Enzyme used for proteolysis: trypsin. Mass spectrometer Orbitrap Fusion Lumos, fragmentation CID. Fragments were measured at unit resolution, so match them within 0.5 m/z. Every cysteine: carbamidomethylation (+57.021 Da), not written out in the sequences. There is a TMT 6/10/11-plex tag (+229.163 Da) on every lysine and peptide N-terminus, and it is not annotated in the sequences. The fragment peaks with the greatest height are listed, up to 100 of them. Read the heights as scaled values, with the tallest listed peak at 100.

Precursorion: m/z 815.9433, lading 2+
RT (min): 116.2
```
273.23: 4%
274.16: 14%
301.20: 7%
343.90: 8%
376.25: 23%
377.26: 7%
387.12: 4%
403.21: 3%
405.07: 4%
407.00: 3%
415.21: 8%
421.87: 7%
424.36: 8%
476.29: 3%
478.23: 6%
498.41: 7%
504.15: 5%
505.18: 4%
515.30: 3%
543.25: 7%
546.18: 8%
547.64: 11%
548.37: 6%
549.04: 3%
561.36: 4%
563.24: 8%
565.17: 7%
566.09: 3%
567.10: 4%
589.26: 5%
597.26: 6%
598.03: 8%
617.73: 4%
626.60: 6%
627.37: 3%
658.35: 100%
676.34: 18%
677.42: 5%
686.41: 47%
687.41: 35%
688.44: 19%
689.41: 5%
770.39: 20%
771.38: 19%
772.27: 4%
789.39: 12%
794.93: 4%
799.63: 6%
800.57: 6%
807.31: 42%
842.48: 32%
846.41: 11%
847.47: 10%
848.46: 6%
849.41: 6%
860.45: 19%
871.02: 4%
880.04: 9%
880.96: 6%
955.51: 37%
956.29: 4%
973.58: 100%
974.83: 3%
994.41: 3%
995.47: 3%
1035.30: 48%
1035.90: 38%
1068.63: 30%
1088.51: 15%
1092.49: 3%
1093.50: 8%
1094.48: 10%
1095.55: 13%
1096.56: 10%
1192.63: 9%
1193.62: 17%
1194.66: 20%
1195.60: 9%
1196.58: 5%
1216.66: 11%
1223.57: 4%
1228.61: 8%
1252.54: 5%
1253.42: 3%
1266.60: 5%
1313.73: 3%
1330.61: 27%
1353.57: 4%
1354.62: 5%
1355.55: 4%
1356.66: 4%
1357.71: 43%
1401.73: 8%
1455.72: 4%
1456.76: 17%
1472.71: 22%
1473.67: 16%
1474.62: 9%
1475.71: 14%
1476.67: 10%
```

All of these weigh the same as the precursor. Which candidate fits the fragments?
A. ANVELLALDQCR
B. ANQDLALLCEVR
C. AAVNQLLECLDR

B, namely ANQDLALLCEVR. In terms of matched b and y ions, the counts are 5 for A, 21 for B and 7 for C.

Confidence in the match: very high, 99%
Fragment annotation: 658.35 b4, 973.58 y8, 1357.71 b10, 807.31 precursor-H2O^2, 955.51 b7, 842.48 b6, 1068.63 b8, 1330.61 y11, 860.45 y7, 676.34 y5, 1456.76 b11, 1088.51 y9, 274.16 y2, 789.39 y6, 1216.66 y10, 415.21 b2, 1228.61 b9, 563.24 y4, 546.18 y4-NH3, 301.20 b1, 543.25 b3, 677.42 y5 isotope, 273.23 a1, 1313.73 y11-NH3, 403.21 y3, 515.30 a3